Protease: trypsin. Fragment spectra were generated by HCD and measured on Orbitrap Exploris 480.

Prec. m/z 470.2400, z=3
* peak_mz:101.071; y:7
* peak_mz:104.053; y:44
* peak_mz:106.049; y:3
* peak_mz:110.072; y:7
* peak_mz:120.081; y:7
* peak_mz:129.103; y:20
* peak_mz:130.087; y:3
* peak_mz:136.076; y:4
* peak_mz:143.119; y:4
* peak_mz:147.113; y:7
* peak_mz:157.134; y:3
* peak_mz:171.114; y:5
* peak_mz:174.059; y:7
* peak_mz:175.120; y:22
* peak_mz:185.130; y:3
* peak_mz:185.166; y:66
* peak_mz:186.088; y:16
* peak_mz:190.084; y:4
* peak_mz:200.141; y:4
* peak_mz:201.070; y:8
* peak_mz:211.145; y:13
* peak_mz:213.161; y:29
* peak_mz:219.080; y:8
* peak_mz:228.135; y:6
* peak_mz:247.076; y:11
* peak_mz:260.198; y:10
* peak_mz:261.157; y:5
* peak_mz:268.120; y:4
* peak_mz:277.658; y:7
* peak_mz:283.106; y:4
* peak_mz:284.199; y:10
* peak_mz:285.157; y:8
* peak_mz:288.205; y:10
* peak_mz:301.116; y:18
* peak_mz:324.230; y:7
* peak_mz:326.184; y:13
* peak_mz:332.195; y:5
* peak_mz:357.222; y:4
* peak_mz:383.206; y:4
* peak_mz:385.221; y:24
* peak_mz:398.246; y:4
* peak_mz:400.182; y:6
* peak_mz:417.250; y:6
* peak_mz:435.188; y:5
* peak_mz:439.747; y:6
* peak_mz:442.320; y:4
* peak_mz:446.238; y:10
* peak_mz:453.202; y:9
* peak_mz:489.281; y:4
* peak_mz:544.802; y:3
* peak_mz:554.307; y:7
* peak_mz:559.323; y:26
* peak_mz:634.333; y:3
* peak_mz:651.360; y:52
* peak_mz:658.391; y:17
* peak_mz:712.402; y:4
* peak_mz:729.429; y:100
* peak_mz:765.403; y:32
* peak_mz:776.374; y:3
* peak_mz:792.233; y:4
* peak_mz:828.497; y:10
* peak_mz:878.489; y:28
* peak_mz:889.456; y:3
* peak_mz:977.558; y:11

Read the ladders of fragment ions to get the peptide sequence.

The precursor ion (m/z 470.2400, charge 3+) has a neutral mass of 1407.698 Da.

y series (read from the C-terminus; start 19.018, water plus a proton):
y1 175.120: +156.102 = R
y2 288.205: +113.085 = L/I
y3 417.250: +129.045 = E
y4 554.307: +137.057 = H
y5 651.360: +97.053 = P
y6 765.403: +114.043 = N
y7 878.489: +113.086 = L/I
y8 977.558: +99.069 = V
Difference between MH+ and the last y ion: 431.15 = unidentified residues

These singly charged ions give only part of the sequence: (431.15 Da)VLNPHELR. Any L could be I.

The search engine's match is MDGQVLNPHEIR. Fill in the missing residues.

Gap 431.15 -> MDGQ (431.147)
Calculated mass 1407.693 Da; observed 1407.698 Da.

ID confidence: secure, 99%
Labelled peaks:
| m/z | ion |
|---|---|
| 101.071 | imm. Q |
| 104.053 | imm. M |
| 110.072 | imm. H |
| 175.120 | y1 |
| 219.080 | a2 |
| 247.076 | b2 |
| 277.658 | y4++ |
| 285.157 | internal GQV |
| 288.205 | y2 |
| 301.116 | internal DGQ |
| 326.184 | y5++ |
| 383.206 | y6++ |
| 400.182 | internal DGQV |
| 417.250 | y3 |
| 439.747 | y7++ |
| 489.281 | y8++ |
| 544.802 | y9-NH3++ |
| 554.307 | y4 |
| 634.333 | y5-NH3 |
| 651.360 | y5 |
| 765.403 | y6 |
| 878.489 | y7 |
| 977.558 | y8 |